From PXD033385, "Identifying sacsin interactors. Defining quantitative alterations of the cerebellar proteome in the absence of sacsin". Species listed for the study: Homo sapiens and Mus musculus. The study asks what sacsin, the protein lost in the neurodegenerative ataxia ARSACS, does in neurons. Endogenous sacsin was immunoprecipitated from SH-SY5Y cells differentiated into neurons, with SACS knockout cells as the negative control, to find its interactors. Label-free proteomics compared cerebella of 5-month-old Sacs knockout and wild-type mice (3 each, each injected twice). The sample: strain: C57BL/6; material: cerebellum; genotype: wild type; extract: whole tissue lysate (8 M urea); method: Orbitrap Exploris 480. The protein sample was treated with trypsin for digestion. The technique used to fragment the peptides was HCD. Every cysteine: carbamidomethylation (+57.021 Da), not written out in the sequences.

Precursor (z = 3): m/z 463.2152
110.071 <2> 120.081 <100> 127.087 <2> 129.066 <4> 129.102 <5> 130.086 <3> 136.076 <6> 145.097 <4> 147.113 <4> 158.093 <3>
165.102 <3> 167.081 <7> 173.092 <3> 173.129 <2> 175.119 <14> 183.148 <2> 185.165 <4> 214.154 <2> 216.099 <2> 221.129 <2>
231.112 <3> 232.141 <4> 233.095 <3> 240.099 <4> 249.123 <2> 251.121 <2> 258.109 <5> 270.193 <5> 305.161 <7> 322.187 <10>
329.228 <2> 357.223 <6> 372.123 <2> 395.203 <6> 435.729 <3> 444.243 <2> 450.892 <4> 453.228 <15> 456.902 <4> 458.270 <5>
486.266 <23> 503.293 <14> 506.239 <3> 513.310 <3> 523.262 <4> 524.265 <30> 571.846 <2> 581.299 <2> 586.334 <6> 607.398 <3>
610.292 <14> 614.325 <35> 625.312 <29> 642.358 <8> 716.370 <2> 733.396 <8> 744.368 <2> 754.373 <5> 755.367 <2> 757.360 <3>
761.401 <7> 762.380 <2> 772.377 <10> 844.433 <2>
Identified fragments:
120.081,Imm-F
136.076,Imm-Y
158.093,y1-NH3
175.119,y1
232.141,y2
233.095,a2
372.123,b3-H2O
395.203,y3
435.729,y7^2
506.239,y4-NH3
523.262,y4
610.292,y5
757.360,y6
Best candidate: EMEQLFSQYGR
Probability correct: 99%
Modified residues: none; Theoretical neutral mass: 1386.6238 Da; Explained intensity: 34%; Bonds covered: 7 of 10
Another precursor seems to contribute: RISEQFTAMFR/3 at m/z 462.57, with b2 270.193, y2 322.187, b3 357.223, y3 453.228, b4 486.266, y4 524.265, b5 614.325, y5 625.312, y6 772.377